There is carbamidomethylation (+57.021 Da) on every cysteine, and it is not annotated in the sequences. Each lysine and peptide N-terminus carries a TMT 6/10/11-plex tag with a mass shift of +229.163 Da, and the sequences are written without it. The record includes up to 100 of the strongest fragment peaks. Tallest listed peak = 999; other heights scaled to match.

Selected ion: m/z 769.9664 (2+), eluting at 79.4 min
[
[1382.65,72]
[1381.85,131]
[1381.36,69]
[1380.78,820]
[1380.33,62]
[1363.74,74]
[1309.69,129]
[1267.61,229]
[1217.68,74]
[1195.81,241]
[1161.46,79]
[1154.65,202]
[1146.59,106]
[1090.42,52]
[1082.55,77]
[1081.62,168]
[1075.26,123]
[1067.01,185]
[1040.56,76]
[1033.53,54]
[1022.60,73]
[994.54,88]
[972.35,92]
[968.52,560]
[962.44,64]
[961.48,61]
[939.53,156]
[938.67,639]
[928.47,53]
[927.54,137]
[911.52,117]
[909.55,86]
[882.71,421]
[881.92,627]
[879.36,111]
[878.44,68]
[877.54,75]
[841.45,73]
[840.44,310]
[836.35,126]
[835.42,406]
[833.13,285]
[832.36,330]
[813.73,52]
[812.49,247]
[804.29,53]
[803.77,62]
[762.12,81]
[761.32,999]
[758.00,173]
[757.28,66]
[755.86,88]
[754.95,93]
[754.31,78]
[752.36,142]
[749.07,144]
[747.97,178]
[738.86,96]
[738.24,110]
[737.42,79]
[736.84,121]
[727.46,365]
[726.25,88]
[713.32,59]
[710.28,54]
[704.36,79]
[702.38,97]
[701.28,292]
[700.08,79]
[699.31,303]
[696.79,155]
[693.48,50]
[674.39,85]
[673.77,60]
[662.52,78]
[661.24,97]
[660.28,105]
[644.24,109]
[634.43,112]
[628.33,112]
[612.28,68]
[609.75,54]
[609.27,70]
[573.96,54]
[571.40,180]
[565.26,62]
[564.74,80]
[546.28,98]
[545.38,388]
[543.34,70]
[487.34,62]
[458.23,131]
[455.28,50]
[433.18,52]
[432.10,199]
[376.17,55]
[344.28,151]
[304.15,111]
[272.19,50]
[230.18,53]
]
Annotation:
y2	272.19
y5	612.28
y6	699.31
y7	812.49
y8	911.52
y9	968.52
y10	1081.62
y11	1195.81
b1	344.28
b2	458.23
b3	571.40
b4	628.33
b5	727.46
b6	840.44
b7	927.54
b8	1040.56
b9	1154.65
b10	1267.61
b5-NH3	710.28
b7-H2O	909.55
b8-H2O	1022.60
a3	543.34
p-H2O²⁺	761.32
b6+i	841.45
b7+i	928.47
y10+i	1082.55
First choice: NNLGVISLNLPR (0.99)
PTMs: only the fixed ones
Formula: C65[13C]4H120N19[15N]O19
Calculated monoisotopic mass: 1537.9143 Da
Precursor mass error: +2.6 ppm
Matched intensity: 34%
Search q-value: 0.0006
Source protein: Anaerobic ribonucleoside-triphosphate reductase (nrdD, P28903)
Residues the ladder does not order: P11-R12

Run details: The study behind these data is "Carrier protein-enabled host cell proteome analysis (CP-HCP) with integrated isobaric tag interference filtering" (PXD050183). The material is from Escherichia coli. Sample details: strain: DH5-alpha; material: cell lysate digest; medium: LB broth. The proteins had been digested by trypsin. Mass spectrometer Orbitrap Fusion, fragmentation CID. The fragment scans are low resolution (about ±0.5 m/z).